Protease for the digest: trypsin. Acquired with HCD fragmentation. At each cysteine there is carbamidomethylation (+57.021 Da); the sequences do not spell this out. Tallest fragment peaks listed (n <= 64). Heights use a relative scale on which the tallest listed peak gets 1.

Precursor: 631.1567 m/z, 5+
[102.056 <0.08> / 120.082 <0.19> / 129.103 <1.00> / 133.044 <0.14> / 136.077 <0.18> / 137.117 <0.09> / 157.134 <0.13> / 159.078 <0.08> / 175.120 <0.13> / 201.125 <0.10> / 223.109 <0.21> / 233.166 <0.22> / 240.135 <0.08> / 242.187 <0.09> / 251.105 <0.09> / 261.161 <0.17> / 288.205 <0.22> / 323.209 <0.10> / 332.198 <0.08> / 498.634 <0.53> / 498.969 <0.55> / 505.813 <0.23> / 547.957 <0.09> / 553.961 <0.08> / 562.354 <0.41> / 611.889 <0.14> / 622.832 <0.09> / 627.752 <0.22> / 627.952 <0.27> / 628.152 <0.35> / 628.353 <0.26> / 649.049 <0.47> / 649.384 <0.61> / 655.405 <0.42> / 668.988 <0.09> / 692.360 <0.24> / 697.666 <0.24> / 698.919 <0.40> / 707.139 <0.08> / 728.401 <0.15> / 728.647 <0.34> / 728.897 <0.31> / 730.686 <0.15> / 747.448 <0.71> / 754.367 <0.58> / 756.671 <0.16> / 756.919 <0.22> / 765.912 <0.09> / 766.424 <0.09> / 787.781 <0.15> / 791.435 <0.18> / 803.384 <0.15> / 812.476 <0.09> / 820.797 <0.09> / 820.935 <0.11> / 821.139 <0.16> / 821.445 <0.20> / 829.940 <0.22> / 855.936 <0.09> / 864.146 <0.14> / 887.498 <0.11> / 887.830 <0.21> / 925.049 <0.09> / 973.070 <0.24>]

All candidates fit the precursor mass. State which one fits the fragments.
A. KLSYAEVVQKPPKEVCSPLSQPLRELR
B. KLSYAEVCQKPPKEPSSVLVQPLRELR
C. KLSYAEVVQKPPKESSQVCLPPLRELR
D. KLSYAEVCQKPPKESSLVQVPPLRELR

Choose B, KLSYAEVCQKPPKEPSSVLVQPLRELR.

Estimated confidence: secure
Matched peaks: 747.448 y13++, 649.384 y17+++ iso1, 498.969 y13+++ iso1, 498.634 y13+++, 649.049 y17+++, 655.405 y11++, 562.354 y9++, 698.919 y12++, 628.152 precursor-NH3^5 iso2, 627.952 precursor-NH3^5 iso1, 628.353 precursor-NH3^5 iso3, 692.360 b6, 973.070 y17++, 505.813 y8++, 627.752 precursor-NH3^5, 829.940 b14++, 288.205 y2, 887.830 y23+++ iso1, 136.077 Imm-Y, 791.435 b7, 821.139 y21+++ iso1, 787.781 y20+++, 611.889 y10++, 133.044 Imm-C(cam), 175.120 y1, 820.935 b14-H2O++, 887.498 y23+++, 323.209 internal-KPP, 820.797 y21+++, 242.187 b2, 102.056 Imm-E